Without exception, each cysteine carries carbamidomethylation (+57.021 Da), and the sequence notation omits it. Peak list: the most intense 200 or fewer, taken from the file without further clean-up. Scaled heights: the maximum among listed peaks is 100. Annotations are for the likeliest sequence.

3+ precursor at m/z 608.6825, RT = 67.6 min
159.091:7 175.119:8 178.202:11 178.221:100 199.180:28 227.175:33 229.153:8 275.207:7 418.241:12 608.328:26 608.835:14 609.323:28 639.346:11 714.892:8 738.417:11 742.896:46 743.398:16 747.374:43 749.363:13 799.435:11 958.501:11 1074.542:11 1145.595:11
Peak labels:
y1 +R	175.119
y4 +GVS	418.241
y8	747.374
y11 +DLV	1074.542
y12 +A	1145.595
y14++ +PK[GG]	742.896
y15++ +L	799.435
b2 +LL	227.175
a2	199.180
internal PK[GG]ADL	639.346
internal PK[GG]ADLV	738.417
y14++ isotope	743.398
Match: LLLPK[GG]ADLVGSNAGVSR, 90%
Modifications: a diglycine remnant of ubiquitin on K5
Chemical formula: C79H138N24O25
Mass error: -0.5 ppm
Share of listed intensity explained: 51%
Measured neutral mass: 1823.026 Da

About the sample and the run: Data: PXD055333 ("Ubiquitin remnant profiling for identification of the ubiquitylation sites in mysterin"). Sample species: Homo sapiens. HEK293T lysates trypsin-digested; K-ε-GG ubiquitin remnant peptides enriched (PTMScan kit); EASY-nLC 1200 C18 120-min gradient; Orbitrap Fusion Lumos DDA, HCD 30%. Sample details: strain: HEK293T; material: cells; genotype: mysterin RING finger mutant (H4014N) overexpression; extract: K-ε-GG ubiquitin remnant peptide enrichment. Digestion of the proteins employed trypsin. Fragmentation was carried out by HCD, with Orbitrap Fusion Lumos as the instrument.